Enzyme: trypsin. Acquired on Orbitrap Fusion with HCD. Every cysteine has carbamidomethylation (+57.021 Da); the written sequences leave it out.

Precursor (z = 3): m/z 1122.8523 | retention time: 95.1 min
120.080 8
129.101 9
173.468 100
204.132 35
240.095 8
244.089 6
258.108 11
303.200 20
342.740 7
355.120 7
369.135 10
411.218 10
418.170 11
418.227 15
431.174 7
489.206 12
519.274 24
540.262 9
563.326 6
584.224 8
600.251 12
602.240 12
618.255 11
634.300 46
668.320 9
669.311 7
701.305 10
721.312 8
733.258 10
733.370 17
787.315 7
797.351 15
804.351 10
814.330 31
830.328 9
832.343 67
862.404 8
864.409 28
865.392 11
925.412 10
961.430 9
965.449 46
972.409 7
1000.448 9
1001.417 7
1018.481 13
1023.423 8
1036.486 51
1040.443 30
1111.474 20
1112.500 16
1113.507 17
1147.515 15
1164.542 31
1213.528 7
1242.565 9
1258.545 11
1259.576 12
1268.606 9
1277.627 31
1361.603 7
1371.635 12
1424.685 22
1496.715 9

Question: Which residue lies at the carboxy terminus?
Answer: Lysine (K).

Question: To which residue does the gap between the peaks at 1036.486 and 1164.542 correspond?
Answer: The step is 128.056; glutamine (Q) has residue mass 128.059 and matches it.

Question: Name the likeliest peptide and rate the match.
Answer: MTGQAEDVPALEEQEQDAFLQATMVDTDVGK
Match confidence: confident, 99%

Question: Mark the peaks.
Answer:
mz,ion
120.08,imm(F)
129.10,y1-H2O
204.13,y2
240.10,EQ-H2O internal
244.09,QD internal
258.11,EQ internal
303.20,y3
411.22,PALE internal
418.17,b4
418.23,y4
431.17,VDTD internal
489.21,b5
519.27,y5
540.26,PALEE internal
600.25,b6-H2O
618.26,b6
634.30,y6
668.32,PALEEQ internal
733.37,y7
804.35,a8
814.33,b8-H2O
832.34,b8
864.41,y8
925.41,y17-H2O(2+)
965.45,y9
1000.45,b10
1018.48,y10-H2O
1036.49,y10
1113.51,b11
1147.52,y11-NH3
1164.54,y11
1242.57,b12
1259.58,y23-NH3(2+)
1277.63,y12
1424.69,y13

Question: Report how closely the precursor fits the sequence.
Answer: Against the calculated m/z of 1122.8499, the error is +2.1 ppm.

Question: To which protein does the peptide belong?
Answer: Uridylate-specific endoribonuclease (ROHU_011728, A0A498L5V8), residues 154 to 184.